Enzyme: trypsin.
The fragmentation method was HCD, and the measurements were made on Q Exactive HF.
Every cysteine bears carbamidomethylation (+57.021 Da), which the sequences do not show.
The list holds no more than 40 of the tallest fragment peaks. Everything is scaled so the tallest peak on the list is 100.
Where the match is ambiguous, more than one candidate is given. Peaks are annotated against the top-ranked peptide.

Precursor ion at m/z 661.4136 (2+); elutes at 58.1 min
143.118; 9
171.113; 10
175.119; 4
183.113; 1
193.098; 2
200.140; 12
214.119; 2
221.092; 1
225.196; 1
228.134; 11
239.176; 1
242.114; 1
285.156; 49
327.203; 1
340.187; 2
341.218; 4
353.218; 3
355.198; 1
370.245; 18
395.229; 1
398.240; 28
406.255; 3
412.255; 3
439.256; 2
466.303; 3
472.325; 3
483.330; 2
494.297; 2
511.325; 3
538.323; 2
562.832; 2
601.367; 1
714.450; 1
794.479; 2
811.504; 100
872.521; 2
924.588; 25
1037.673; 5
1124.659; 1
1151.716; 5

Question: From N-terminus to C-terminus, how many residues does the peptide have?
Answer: Residue count: 12.

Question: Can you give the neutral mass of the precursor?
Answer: A neutral mass of 1320.813 Da follows from (m/z − 1.00728) × 2.

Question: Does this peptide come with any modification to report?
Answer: None.

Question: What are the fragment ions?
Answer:
175.12,y1 +R
472.33,y4 +VVV
601.37,y5 +E
714.45,y6 +L
811.50,y7 +P
406.26,y7++
924.59,y8 +I
1037.67,y9 +I
1151.72,y10 +N
171.11,b2 +AV
285.16,b3 +N
398.24,b4 +I
511.33,b5 +I
794.48,y7-NH3
494.30,b5-NH3
143.12,a2
370.25,a4
483.33,a5
200.14,int. NI-CO
214.12,int. VN
228.13,int. NI
327.20,int. VNI
340.19,int. PLE
341.22,int. NII
439.26,int. PLEV
538.32,int. PLEVV

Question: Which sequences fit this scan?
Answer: AVNIIPLEVVVR [0.99]

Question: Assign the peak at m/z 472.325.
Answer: m/z 472.325 corresponds to y4, i.e. the last 4 residues (VVVR), charge 1+.

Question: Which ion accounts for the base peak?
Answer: m/z 811.504 is due to y7, that is, the last 7 residues (PLEVVVR), charge 1+.